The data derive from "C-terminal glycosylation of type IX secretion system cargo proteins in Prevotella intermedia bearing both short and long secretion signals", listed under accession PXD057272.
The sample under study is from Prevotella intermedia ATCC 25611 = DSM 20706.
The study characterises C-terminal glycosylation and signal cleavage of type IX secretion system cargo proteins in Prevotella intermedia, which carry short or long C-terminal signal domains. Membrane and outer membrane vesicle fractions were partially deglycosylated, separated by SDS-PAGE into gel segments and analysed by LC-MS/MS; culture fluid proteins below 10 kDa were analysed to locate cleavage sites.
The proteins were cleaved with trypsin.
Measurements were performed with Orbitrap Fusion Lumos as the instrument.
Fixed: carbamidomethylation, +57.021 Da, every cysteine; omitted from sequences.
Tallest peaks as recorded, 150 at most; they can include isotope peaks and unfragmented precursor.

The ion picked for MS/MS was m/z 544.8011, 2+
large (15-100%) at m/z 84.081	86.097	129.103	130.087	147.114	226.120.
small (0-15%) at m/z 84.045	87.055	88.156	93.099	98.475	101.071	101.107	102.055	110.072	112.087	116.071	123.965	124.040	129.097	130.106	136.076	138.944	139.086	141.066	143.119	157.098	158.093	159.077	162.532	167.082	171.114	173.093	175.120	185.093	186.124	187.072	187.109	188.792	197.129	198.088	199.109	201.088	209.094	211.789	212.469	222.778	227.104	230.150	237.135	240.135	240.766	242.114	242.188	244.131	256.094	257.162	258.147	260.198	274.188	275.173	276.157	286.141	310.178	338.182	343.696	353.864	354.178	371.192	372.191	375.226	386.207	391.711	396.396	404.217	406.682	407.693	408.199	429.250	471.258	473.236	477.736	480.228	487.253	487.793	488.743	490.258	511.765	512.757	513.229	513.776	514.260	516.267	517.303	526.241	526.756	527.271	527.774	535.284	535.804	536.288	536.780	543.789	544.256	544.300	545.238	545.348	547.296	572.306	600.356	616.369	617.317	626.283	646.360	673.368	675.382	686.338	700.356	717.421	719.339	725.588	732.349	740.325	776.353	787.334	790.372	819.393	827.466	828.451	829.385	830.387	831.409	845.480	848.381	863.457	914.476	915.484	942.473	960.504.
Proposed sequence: DKQTVLEQK
Probability correct: 99%
PTMs: none
Precursor mass error: +0.3 ppm
Share of listed intensity explained: 46%
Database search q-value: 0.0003
Measured neutral mass: 1087.588 Da
Residues whose order the peaks leave open: D1-K2
Peak assignments: 84.045 [imm E-H2O] | 84.081 [imm K-NH3] | 86.097 [imm L/I] | 101.071 [imm Q] | 101.107 [imm K] | 102.055 [imm E] | 129.103 [y1-H2O] | 130.087 [y1-NH3] | 130.106 [y1-H2O isotope] | 147.114 [y1] | 226.120 [b2-H2O] | 227.104 [b2-NH3] | 244.131 [b2] | 257.162 [y2-H2O] | 258.147 [y2-NH3] | 275.173 [y2] | 354.178 [b3-H2O] | 371.192 [int. LEQ] | 372.191 [b3] | 386.207 [y3-H2O] | 404.217 [y3] | 473.236 [b4] | 517.303 [y4] | 535.804 [precursor-H2O 2+] | 536.288 [precursor-NH3 2+] | 572.306 [b5] | 616.369 [y5] | 717.421 [y6] | 827.466 [y7-H2O] | 828.451 [y7-NH3] | 845.480 [y7]